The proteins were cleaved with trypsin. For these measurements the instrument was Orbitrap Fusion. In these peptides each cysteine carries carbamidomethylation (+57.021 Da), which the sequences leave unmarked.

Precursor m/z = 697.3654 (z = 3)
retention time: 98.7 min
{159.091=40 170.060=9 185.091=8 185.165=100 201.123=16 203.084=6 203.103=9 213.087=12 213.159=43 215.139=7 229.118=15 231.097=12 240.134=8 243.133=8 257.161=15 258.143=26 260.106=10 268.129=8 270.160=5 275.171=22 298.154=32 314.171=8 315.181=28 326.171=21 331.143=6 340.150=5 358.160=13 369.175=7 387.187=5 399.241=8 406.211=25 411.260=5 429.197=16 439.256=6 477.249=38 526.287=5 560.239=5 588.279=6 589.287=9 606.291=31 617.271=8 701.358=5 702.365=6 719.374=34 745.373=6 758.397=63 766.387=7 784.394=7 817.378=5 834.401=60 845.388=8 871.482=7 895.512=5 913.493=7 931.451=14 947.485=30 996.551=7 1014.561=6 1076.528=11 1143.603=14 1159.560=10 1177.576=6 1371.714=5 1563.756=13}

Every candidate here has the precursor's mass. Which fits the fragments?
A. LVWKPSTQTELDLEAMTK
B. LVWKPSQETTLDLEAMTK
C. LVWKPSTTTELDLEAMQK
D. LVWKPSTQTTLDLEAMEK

The answer is C. Matched b and y ions per candidate: 3 for A, 3 for B, 16 for C and 3 for D.

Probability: 99%
Matched peaks: 159.091 -> Imm-W | 185.091 -> internal PS | 185.165 -> a2 | 201.123 -> internal LD-CO | 203.084 -> internal AM | 203.103 -> internal TT | 213.087 -> internal TE-H2O | 213.159 -> b2 | 215.139 -> internal EL-CO | 229.118 -> internal LD | 231.097 -> internal TE | 243.133 -> internal EL | 257.161 -> y2-H2O | 258.143 -> y2-NH3 | 260.106 -> internal MQ | 275.171 -> y2 | 314.171 -> internal LEA | 315.181 -> internal WK | 331.143 -> internal AMQ | 340.150 -> internal ELD-H2O | 358.160 -> internal ELD | 387.187 -> internal PSTT | 399.241 -> b3 | 406.211 -> y3 | 429.197 -> internal DLEA | 477.249 -> y4 | 588.279 -> y5-H2O | 589.287 -> y10 2+ | 606.291 -> y5 | 701.358 -> y6-H2O | 719.374 -> y6 | 817.378 -> y7-NH3 | 834.401 -> y7 | 947.485 -> y8 | 996.551 -> b9-H2O | 1014.561 -> b9 | 1076.528 -> y9 | 1143.603 -> b10 | 1159.560 -> y10-H2O | 1177.576 -> y10 | 1371.714 -> b12 | 1563.756 -> y14